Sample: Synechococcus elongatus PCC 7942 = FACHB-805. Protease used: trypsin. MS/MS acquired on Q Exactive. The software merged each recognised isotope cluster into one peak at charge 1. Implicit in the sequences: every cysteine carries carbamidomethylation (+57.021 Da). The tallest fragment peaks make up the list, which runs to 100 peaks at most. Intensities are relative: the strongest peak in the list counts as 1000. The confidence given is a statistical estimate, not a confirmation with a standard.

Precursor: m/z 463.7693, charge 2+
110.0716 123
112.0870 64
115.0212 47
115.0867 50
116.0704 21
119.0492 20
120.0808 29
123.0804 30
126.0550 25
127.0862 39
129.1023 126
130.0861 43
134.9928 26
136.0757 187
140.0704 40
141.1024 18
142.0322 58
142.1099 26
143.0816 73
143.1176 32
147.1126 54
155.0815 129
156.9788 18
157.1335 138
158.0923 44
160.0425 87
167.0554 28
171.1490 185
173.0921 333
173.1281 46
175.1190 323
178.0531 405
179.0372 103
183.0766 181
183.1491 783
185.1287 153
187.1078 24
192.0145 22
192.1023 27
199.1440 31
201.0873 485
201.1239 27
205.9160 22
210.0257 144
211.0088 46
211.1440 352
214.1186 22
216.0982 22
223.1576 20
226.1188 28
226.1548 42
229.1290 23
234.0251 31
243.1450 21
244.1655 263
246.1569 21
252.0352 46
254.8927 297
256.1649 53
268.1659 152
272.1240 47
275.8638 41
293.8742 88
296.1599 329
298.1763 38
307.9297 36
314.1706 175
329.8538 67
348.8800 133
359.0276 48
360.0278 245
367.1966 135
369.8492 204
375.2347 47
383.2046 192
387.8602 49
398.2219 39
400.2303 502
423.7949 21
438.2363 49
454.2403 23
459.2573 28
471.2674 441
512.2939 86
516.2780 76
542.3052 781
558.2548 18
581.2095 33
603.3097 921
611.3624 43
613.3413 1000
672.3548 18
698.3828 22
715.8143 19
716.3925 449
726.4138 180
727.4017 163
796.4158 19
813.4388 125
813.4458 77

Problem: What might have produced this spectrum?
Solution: IPLSGTNPK
Reliability: 99%

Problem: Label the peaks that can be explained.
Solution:
147.1126 → y1
244.1655 → y2
459.2573 → y4
516.2780 → y5
603.3097 → y6
716.3925 → y7
813.4458 → y8
211.1440 → b2
129.1023 → y1-H2O
130.0861 → y1-NH3
226.1548 → y2-H2O
698.3828 → y7-H2O
796.4158 → y8-NH3
398.2219 → y8-H2O++
183.1491 → a2
298.1763 → PLS internal